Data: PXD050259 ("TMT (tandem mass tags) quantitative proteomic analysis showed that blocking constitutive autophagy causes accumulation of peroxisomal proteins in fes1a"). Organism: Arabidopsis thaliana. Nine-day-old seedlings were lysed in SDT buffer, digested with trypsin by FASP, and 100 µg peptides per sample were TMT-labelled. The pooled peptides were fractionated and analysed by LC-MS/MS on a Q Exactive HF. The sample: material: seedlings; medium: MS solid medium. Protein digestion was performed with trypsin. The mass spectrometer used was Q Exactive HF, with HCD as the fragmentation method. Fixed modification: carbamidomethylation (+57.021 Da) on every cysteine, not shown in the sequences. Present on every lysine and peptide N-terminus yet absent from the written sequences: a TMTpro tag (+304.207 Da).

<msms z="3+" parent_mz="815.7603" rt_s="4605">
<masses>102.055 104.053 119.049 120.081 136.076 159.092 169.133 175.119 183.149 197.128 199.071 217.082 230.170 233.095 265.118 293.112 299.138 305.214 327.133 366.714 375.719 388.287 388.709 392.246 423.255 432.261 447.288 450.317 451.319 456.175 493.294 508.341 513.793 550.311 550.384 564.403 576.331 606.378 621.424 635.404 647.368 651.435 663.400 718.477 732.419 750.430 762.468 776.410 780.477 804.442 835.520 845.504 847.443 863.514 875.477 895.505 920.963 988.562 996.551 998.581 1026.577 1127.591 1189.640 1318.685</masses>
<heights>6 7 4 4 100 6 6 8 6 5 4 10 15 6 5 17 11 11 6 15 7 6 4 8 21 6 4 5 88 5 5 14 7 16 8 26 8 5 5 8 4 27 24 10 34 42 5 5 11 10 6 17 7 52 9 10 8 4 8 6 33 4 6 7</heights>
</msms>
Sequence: STGISLYYEMTDESLK
How sure: 99%
Mods: only the fixed ones
Formula: C96[13C]14H175N19[15N]4O36S
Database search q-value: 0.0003
From protein: Elongation factor 2 (LOS1, Q9ASR1)
Residues: 72-87
Species: Arabidopsis thaliana
Precursor neutral mass: 2444.259 Da
Residues whose order the peaks leave open: none
Interpreted peaks: 102.055 is imm(E), 104.053 is imm(M), 136.076 is imm(Y), 199.071 is int. TD-H2O, 217.082 is int. TD, 233.095 is int. MT, 265.118 is int. YE-CO, 293.112 is int. YE, 299.138 is int. YY-CO, 305.214 is intact tag, 327.133 is int. YY, 392.246 is b1, 451.319 is y1, 456.175 is int. YYE, 493.294 is b2, 550.311 is b3, 564.403 is y2, 635.404 is a4, 651.435 is y3, 663.400 is b4, 732.419 is b5-H2O, 750.430 is b5, 762.468 is y4-H2O, 780.477 is y4, 835.520 is a6, 845.504 is b6-H2O, 863.514 is b6, 895.505 is y5, 996.551 is y6, 998.581 is a7, 1026.577 is b7, 1127.591 is y7, 1189.640 is b8, 1318.685 is b9